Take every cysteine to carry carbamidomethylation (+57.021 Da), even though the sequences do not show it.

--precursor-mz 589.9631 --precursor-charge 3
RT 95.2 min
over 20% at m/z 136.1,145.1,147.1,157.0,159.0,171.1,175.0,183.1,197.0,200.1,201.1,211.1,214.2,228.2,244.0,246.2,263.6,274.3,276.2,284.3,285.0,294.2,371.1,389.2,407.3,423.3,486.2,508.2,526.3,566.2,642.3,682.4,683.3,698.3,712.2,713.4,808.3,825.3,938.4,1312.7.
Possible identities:
1. SGTPLCDVILWHDVR [very high, 99%]
PTMs: only the fixed ones
Bond coverage: 10 of 14
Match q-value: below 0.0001
From protein: glycerol kinase (AB1Y20_011420, A0AB34IQ28)
Location: 116-130
Order not fixed by the main ion series: S1-G2, P4-L5, C6-V8
Explained peaks:
mz,ion
145.1,b2
157.0,y1-H2O
159.0,W immonium
175.0,y1
246.2,b3
274.3,y2
389.2,y3
526.3,y4
712.2,y5
825.3,y6
938.4,y7
1312.7,y10

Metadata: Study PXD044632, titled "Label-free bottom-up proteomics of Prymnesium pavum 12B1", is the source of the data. Organism of origin: Prymnesium parvum. Sample details: strain: 12B1; material: lyophilized cell pellet; extract: tryptic peptides (urea/SDS lysate). Digest: trypsin. These are HCD spectra acquired on Orbitrap Fusion. Fragment m/z values are accurate only to about 0.5.